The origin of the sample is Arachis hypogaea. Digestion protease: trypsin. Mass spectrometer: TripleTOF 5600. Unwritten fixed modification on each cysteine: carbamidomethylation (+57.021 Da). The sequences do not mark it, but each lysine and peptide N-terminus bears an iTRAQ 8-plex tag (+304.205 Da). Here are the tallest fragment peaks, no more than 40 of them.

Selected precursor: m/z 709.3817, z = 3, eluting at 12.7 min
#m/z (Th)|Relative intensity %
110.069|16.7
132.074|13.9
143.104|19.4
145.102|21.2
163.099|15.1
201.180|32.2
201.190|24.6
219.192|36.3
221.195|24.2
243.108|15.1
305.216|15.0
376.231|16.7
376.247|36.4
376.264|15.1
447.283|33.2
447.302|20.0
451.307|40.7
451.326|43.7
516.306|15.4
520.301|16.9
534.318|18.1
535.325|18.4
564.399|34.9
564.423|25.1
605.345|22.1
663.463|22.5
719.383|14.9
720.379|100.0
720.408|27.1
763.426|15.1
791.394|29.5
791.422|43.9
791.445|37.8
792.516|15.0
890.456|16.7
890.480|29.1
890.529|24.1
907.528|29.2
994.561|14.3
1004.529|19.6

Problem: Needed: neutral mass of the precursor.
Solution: Multiplying (m/z − 1.00728) by 3 gives a neutral mass of 2125.123 Da.

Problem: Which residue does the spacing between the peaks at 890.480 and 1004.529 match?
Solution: Gap of 114.049 observed, consistent with residue mass 114.043 for asparagine (N).

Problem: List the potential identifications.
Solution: AASAN[Deamidated]AVNQSDEVLK
Confidence: 0.99

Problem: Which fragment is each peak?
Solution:
- 243.108: internal NQ
- 376.247: b1
- 447.283: b2
- 451.326: y1
- 516.306: b3-H2O
- 534.318: b3
- 564.399: y2
- 605.345: b4
- 663.463: y3
- 720.379: b5
- 763.426: a6
- 791.422: b6
- 792.516: y4
- 890.480: b7
- 890.529: y5-NH3
- 907.528: y5
- 994.561: y6
- 1004.529: b8

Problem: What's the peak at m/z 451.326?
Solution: Assignment for m/z 451.326: y1, i.e. the last residue (K), charge 1+.

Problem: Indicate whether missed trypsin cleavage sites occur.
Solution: Count: 0.

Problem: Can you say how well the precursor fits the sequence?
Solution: Theory gives m/z 709.3898; the error is then -11.4 ppm.

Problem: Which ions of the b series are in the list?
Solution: b1, b2, b3, b4, b5, b6, b7 and b8.